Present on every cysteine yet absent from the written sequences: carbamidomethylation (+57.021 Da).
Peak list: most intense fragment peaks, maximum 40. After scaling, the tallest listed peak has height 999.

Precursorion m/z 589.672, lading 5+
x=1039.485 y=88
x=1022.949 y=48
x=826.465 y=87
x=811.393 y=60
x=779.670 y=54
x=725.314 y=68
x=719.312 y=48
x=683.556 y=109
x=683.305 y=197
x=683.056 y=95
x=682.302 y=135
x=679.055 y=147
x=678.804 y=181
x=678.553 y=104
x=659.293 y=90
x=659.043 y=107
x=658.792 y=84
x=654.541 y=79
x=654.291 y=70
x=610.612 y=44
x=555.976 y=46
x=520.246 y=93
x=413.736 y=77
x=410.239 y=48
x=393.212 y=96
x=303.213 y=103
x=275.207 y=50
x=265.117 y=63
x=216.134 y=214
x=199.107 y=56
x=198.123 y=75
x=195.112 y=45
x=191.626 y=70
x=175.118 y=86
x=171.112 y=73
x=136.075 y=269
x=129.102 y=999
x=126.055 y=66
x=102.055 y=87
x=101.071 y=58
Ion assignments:
y1 +R 175.118
y2 +K 303.213
y6 811.393
y8 +PM 1039.485
y8++ 520.246
y16++ 1022.949
y16+++ 682.302
y17+++ +E 725.314
y18+++ +Y 779.670
b2 +SK 216.134
b4 +PP 410.239
b2-H2O 198.123
b2-NH3 199.107
b4-NH3 393.212
b12-H2O++ 678.804
E immonium 102.055
Y immonium 136.075
Best hit: SKPPPTYESEEEDKCKPMSYEEKR
Confidence: strong
Formula: C125H194N32O46S2; Calculated mass: 2943.3266 Da; Taxon: Homo sapiens

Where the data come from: Sample origin: Homo sapiens. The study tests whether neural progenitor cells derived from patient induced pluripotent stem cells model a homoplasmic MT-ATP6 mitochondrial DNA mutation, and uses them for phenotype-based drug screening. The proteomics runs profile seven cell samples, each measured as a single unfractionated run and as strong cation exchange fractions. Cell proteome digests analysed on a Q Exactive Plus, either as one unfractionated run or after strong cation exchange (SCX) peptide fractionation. The protein sample was treated with trypsin for digestion. The data were collected using HCD fragmentation.